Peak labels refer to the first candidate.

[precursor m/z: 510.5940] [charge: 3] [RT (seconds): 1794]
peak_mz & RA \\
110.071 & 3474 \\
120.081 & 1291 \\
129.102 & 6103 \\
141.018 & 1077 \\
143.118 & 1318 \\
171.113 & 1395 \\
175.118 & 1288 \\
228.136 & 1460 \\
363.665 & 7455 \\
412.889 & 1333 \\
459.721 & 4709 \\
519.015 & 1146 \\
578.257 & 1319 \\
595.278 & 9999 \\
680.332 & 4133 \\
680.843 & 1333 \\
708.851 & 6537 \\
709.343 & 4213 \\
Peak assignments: 143.118: a2, 171.113: b2, 175.118: y1, 228.136: b3, 459.721: y7(2+), 595.278: y10(2+), 680.332: y12(2+), 708.851: y13(2+), 709.343: b8-NH3
Proposed sequence: LGGIGVDNTEENRR
ID confidence: fairly confident
Elemental formula: C61H104N22O24
Mass error: +0.5 ppm
Share of listed intensity explained: 59%
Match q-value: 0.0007
Measured neutral mass: 1528.760 Da
Residues whose order the peaks leave open: G5-D7, N8-R13

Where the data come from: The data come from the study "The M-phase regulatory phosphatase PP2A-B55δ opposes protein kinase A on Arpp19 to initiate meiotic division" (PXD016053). The origin of the sample is Xenopus laevis. Proteins trypsin-digested overnight, desalted on ZipTip C18; nanoLC (50 cm PepMap C18, 98 min gradient) on Q Exactive Plus, full scan 70,000 resolution, HCD Top20 data-dependent MS/MS. Cleavage enzyme: trypsin. Spectrometer: Q Exactive Plus.